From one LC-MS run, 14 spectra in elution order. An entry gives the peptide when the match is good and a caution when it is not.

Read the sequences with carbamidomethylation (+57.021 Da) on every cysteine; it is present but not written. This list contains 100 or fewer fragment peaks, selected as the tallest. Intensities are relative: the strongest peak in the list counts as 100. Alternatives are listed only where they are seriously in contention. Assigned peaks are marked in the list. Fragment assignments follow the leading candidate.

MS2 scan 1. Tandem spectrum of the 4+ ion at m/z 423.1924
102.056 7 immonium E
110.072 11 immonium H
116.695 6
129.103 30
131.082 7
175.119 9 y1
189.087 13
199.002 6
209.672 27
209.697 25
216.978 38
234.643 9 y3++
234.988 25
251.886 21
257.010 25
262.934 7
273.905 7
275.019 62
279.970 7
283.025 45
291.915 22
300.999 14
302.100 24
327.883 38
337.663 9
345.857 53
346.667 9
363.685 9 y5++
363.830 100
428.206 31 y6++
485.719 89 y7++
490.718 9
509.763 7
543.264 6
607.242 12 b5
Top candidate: SDKM[+15.9949]EIDEEEHRR [confident, 99%]

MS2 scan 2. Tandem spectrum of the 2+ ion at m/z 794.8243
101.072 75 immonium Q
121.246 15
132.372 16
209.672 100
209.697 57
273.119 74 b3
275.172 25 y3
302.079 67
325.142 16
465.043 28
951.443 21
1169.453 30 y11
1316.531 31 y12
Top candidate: SGQFSEM[+15.9949]EDASEGAK [tentative, 60%]

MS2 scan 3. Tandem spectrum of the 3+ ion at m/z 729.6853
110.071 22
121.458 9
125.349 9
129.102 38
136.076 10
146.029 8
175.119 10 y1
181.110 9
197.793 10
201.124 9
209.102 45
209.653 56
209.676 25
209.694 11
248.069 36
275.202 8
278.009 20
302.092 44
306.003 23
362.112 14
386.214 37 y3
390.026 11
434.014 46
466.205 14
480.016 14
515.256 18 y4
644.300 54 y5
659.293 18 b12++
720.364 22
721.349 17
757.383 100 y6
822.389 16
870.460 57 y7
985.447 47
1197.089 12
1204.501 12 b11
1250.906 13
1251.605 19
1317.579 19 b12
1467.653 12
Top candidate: KEEPDETSSSNIILEEPNR [fairly confident, 90%]

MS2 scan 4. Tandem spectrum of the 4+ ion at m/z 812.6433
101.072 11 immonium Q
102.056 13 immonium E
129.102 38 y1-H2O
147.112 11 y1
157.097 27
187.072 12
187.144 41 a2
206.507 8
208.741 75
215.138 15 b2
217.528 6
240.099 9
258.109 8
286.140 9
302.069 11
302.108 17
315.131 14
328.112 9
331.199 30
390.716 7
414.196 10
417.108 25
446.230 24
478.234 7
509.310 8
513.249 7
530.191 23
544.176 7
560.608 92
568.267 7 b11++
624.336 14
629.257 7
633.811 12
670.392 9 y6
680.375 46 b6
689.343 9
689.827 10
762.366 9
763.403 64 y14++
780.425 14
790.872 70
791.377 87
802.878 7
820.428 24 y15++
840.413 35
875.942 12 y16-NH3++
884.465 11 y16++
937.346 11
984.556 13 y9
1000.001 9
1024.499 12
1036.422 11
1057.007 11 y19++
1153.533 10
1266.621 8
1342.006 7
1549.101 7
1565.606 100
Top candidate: TLQSHIPGDDADTEQNPEESVSVQGVNRPK [fairly confident, 90%]

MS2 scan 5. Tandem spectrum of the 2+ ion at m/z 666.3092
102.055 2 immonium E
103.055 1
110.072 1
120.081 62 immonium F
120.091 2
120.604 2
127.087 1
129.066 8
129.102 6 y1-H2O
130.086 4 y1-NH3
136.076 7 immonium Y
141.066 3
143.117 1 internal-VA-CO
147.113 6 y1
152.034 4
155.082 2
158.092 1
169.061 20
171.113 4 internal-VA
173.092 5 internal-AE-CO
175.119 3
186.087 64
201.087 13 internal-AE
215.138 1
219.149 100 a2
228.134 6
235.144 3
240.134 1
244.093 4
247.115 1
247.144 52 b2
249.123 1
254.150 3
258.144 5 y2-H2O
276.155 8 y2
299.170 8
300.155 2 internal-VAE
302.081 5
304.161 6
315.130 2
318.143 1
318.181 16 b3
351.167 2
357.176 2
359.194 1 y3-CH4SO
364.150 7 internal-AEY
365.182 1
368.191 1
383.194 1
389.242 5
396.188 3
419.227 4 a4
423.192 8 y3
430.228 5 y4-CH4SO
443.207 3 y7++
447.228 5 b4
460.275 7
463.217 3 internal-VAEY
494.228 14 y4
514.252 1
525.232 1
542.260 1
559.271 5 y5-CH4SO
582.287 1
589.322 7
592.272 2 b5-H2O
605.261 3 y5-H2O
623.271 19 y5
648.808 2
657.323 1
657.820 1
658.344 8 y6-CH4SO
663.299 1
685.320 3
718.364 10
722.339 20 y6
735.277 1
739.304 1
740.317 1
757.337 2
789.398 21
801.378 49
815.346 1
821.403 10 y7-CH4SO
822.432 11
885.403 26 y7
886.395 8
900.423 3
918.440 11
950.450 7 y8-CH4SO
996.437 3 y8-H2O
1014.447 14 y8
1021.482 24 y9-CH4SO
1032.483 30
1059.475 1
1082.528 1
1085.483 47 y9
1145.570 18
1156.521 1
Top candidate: FVAEYVEAM[+15.9949]EK [fairly confident, 90%]
Probable co-eluting peptide: GQINEAEEALEK (2+), giving b2 186.087, b3 299.170, y3 389.242, y4 460.275, b5 542.260, y5 589.322, y6 718.364, y7 789.398, y8 918.440, y9 1032.483, y10 1145.570

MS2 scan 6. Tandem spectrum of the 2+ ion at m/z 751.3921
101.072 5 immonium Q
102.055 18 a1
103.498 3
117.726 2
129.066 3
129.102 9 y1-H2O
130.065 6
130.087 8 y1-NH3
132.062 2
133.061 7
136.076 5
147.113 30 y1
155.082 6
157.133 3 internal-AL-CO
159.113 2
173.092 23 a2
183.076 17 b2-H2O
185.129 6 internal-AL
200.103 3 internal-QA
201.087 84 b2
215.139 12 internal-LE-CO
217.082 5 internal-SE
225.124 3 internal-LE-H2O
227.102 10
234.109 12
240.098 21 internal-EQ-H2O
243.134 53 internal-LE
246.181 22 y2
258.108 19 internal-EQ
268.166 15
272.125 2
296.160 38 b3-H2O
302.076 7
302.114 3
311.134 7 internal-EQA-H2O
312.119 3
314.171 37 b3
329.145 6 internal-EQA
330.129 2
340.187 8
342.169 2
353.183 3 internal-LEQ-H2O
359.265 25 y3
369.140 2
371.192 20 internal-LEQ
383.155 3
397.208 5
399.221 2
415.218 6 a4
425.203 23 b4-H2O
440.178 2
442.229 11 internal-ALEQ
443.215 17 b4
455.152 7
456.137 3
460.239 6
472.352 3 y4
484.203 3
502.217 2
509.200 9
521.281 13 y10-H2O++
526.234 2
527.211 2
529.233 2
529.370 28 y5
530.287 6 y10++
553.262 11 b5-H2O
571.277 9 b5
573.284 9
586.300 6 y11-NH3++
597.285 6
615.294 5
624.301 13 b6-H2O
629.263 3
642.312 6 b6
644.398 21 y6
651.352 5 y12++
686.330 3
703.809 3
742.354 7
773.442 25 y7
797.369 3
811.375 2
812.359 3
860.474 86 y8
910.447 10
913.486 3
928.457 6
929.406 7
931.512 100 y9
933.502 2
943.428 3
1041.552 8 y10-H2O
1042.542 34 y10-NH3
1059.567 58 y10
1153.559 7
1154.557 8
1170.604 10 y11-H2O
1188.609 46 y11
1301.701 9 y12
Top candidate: EALEQASEDGLLVK [confident, 99%]

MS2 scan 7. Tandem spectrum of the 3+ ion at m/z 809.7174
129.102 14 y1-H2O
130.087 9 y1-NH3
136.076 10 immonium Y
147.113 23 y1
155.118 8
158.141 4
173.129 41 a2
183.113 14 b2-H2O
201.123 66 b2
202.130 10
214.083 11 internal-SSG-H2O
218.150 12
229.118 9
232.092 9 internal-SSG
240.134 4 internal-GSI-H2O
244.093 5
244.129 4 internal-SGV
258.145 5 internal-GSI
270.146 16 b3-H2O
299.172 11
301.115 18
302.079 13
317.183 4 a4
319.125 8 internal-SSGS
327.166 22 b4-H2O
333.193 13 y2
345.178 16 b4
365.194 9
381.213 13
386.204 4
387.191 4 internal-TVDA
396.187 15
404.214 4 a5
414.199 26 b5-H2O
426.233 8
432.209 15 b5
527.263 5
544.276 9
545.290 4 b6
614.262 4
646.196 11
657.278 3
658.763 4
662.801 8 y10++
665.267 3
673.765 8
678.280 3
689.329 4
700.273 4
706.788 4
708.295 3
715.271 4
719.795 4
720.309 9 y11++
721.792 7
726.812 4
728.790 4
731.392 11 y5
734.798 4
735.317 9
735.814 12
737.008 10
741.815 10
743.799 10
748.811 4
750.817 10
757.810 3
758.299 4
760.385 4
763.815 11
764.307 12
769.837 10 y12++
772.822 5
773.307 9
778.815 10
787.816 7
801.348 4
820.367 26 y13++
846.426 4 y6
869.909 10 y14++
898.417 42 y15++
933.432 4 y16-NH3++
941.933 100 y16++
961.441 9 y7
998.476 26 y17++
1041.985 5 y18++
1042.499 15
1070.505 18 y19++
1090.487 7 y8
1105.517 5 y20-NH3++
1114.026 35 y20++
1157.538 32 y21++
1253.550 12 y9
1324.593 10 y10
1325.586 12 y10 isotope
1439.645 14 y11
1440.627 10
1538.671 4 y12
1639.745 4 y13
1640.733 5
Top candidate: ISSGSISGVTVDAYEDDNRQWK [confident, 99%]

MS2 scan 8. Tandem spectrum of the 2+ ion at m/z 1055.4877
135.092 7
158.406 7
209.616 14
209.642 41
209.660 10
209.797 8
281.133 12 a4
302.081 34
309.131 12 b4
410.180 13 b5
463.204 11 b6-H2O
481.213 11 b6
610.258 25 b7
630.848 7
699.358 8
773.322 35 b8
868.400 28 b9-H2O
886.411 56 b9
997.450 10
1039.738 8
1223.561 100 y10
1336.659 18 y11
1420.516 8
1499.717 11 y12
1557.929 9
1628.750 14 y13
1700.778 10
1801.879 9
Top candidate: GGGHTAEYLPEESSIMFQR isolated at M+1 [fairly confident, 90%]

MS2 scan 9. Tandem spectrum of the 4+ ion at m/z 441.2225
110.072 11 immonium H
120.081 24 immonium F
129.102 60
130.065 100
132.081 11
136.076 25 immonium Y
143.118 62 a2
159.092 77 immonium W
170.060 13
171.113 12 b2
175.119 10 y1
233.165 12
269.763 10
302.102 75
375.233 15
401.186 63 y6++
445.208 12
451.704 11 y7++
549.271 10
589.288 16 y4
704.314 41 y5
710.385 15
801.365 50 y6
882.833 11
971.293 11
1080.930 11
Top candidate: LGIKDFWTPDNHYR [fairly confident, 90%]

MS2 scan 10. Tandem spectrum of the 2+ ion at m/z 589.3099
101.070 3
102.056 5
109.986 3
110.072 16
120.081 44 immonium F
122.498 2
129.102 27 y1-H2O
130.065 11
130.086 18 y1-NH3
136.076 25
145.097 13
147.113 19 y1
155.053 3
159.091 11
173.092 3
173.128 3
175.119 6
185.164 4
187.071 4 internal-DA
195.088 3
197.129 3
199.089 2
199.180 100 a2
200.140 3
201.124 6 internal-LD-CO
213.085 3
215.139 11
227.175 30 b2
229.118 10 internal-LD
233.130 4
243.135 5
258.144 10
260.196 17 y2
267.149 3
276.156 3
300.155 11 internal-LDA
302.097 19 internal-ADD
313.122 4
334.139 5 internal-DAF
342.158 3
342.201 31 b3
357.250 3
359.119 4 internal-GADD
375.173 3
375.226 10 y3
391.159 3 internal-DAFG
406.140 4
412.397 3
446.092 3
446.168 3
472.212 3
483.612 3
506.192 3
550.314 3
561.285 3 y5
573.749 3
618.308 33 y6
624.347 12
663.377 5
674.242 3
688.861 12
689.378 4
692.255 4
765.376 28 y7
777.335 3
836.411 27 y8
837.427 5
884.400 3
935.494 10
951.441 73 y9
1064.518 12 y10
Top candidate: LLDAFGADDLK [confident, 99%]

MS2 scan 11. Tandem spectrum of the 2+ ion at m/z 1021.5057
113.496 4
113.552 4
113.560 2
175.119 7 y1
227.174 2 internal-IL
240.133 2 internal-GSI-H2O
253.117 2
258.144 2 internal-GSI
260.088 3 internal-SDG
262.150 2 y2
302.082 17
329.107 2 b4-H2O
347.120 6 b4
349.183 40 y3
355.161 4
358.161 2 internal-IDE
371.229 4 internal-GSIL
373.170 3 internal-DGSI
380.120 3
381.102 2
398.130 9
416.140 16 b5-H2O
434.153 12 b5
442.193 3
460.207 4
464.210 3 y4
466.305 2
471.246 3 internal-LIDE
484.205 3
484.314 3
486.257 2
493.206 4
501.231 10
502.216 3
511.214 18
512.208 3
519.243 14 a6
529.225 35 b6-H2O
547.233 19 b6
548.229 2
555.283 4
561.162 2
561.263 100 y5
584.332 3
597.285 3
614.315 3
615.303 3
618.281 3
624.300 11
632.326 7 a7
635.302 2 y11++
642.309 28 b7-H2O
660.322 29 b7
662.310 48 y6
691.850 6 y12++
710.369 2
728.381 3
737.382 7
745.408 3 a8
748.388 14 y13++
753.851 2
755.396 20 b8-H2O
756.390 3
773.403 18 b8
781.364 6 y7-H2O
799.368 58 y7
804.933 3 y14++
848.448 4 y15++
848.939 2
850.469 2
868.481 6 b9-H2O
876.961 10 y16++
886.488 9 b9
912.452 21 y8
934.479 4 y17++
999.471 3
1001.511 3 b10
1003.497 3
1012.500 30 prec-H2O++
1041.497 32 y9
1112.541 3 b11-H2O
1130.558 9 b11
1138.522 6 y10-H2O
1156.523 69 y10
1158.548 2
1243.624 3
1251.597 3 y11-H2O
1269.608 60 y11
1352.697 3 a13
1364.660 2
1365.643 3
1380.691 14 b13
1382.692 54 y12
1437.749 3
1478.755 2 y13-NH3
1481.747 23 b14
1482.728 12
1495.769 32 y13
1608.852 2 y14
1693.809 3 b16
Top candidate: SSDGSILLIDEIHTPDSSR [confident, 99%]

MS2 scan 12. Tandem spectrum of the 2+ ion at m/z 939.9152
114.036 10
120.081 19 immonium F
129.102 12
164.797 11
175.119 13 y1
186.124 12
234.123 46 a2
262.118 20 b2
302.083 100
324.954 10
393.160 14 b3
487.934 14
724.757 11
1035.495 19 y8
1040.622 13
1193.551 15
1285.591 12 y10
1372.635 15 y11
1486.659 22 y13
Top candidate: NFMGGSSYMDMLELQR [fairly confident, 90%]

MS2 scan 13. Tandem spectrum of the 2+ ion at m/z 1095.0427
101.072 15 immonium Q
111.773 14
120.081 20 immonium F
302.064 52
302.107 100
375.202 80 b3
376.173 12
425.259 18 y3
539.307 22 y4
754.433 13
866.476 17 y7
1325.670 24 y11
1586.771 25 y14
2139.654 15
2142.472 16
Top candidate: FVQVEGGFDCALDLVNHIR [fairly confident, 90%]

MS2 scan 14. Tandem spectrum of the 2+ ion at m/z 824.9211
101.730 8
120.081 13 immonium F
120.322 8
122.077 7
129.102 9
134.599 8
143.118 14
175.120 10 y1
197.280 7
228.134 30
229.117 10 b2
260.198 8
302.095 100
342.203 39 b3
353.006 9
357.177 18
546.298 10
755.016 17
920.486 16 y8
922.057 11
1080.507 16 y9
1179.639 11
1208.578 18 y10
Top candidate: LDIVQCFVEEAGLR [fairly confident, 90%]

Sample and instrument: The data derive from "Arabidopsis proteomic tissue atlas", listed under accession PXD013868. The sample comes from Arabidopsis thaliana. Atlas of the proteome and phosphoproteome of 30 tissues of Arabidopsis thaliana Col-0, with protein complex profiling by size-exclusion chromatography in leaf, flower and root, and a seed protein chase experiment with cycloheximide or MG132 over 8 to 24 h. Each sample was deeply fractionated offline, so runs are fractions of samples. Recorded for this sample: strain: Columbia-0; genotype: wild type. Enzyme used for proteolysis: trypsin. Mass spectrometer Q Exactive HF, fragmentation HCD.